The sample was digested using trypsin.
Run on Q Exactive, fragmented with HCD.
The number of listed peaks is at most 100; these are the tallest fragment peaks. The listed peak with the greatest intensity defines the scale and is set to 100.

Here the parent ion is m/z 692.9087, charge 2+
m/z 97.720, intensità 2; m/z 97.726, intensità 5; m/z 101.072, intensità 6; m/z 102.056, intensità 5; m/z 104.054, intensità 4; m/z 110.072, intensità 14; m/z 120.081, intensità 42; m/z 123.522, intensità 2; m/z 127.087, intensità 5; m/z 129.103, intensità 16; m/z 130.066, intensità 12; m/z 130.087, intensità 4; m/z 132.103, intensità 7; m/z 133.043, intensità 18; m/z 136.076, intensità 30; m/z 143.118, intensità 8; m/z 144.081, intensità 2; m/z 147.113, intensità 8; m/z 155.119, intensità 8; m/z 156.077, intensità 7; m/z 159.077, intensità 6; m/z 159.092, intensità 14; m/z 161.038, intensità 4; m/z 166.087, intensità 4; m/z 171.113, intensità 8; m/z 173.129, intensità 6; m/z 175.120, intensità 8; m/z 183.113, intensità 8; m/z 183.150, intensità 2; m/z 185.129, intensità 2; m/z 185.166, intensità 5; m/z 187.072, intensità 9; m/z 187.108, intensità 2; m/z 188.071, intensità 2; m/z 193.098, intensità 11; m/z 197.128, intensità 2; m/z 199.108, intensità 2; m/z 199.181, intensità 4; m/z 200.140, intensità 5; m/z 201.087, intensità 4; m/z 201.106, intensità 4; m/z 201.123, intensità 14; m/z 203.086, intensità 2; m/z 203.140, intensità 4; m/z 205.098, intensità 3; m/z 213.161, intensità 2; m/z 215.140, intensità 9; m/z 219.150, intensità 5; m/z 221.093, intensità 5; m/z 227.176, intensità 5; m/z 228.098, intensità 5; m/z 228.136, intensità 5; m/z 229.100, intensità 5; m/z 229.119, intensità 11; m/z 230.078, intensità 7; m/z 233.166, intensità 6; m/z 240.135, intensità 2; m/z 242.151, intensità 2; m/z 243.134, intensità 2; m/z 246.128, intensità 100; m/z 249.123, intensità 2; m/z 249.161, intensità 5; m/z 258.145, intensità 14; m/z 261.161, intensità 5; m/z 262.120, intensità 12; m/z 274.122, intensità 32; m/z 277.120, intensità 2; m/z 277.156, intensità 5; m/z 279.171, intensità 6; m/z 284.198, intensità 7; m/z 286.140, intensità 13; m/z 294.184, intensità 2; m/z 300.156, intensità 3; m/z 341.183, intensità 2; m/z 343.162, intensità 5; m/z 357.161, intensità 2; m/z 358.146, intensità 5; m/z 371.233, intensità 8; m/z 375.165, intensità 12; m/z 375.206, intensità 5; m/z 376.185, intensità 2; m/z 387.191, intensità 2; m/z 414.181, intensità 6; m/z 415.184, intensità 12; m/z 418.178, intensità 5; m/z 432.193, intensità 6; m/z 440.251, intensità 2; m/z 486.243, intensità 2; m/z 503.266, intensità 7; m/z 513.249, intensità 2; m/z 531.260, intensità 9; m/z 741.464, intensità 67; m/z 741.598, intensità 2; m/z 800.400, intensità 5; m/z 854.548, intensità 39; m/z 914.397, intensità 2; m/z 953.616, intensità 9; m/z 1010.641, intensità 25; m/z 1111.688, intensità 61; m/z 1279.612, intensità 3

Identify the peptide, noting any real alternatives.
{"C[Carbamidomethyl]ITGVLPTLAALR": "almost certain, 99%"}

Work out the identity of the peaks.
y1 = 175.120, y7 = 741.464, y7^2 = 371.233, y8 = 854.548, y9 = 953.616, y10 = 1010.641, y11 = 1111.688, b2 = 274.122, b3 = 375.165, b4 = 432.193, b5 = 531.260, b3-18 = 357.161, b4-18 = 414.181, b5-18 = 513.249, a1 = 133.043, a2 = 246.128, a5 = 503.266, int. TG = 159.077, int. PT-28 = 171.113, int. LA = 185.129, int. VL-28 = 185.166, int. IT-18 = 197.128, int. PT = 199.108, int. VL = 213.161, int. IT = 215.140, int. TGV-18 = 240.135, int. TGV = 258.145